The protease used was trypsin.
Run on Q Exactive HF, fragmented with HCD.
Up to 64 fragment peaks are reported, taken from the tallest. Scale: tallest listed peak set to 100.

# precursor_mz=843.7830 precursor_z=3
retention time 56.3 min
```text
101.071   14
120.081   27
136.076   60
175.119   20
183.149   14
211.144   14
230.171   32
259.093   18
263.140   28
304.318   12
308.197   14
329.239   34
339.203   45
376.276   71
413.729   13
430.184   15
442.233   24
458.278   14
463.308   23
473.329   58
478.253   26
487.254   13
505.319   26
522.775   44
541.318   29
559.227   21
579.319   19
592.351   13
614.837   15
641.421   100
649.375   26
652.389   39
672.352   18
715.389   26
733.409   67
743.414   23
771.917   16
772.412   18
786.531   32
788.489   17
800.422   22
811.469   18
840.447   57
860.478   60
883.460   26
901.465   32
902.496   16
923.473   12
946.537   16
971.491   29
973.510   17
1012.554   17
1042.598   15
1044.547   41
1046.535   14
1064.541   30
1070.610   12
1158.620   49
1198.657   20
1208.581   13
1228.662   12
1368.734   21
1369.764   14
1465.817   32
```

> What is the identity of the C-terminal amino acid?
Arginine (R).

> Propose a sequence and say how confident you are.
[TMT6plex]-VPDMQTYPPLPDIFLDSVPR
Conf.: 0.99

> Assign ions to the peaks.
101.071: imm. Q; 120.081: imm. F; 136.076: imm. Y; 175.119: y1; 230.171: tag ion; 308.197: PPL internal; 329.239: b1; 458.278: y4; 522.775: y9-NH3++; 541.318: b3; 672.352: b4; 733.409: y13++; 800.422: b5; 883.460: b6-H2O; 901.465: b6; 946.537: y8; 1044.547: y9-NH3; 1046.535: b7-H2O; 1064.541: b7; 1158.620: y10; 1368.734: y12; 1465.817: y13

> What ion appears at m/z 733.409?
That peak, m/z 733.409, is y13++: the last 13 residues (PPLPDIFLDSVPR), charge 2+.

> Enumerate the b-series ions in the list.
b1, b3, b4, b5, b6 and b7.